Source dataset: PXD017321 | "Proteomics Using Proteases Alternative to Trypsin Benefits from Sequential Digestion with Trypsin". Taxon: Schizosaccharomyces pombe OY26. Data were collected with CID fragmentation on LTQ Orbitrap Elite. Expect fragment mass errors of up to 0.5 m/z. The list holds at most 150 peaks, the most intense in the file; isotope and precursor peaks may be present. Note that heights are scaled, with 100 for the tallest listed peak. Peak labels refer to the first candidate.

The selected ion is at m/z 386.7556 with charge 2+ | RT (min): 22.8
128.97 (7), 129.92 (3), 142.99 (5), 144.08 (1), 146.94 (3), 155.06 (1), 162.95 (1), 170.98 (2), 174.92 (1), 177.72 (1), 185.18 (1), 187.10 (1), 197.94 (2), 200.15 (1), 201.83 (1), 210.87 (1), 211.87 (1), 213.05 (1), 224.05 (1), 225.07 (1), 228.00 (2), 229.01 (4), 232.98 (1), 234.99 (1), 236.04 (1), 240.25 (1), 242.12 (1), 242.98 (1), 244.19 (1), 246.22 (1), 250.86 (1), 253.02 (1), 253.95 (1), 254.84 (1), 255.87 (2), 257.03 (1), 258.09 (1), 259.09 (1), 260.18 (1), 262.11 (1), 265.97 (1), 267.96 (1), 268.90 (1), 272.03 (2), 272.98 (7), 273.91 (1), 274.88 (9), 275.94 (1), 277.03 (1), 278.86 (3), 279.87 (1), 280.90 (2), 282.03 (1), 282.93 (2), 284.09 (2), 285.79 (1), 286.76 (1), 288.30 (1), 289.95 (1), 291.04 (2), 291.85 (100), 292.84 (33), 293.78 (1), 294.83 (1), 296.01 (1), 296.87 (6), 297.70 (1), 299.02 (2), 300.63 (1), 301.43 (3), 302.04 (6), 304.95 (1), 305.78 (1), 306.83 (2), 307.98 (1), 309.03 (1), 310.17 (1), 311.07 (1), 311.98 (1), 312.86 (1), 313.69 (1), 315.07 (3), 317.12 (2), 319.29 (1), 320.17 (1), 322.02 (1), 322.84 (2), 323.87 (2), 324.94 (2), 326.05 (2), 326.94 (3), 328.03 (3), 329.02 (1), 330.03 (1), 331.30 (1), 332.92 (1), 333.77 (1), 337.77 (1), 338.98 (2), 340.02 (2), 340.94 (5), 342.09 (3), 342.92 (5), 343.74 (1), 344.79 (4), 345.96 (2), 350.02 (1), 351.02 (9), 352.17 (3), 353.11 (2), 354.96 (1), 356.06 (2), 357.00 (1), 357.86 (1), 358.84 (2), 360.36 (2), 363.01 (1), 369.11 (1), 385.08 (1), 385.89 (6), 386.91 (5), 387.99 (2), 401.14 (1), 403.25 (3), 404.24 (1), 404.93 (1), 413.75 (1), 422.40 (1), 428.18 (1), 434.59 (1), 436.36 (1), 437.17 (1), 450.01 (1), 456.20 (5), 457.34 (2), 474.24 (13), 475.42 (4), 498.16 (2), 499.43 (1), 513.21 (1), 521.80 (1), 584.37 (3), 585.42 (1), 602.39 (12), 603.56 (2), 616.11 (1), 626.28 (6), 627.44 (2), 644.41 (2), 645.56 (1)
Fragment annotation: y4 (403.25), y5 +A (474.24), y6 +K (602.39), y7++ +V (351.02), b6 (498.16), b7 +K (626.28), y6-H2O (584.37), a2 (142.99), y4 M+1 (404.24), y5 M+1 (475.42), y6-H2O M+1 (585.42), y6 M+1 (603.56), b7 M+1 (627.44)
First choice: AVKAGAKK
Conf.: almost certain, 98%
Modifications: none
Formula: C34H65N11O9
Matched intensity: 15%
Bonds covered: 6 of 7
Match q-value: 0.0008
Measured neutral mass: 771.497 Da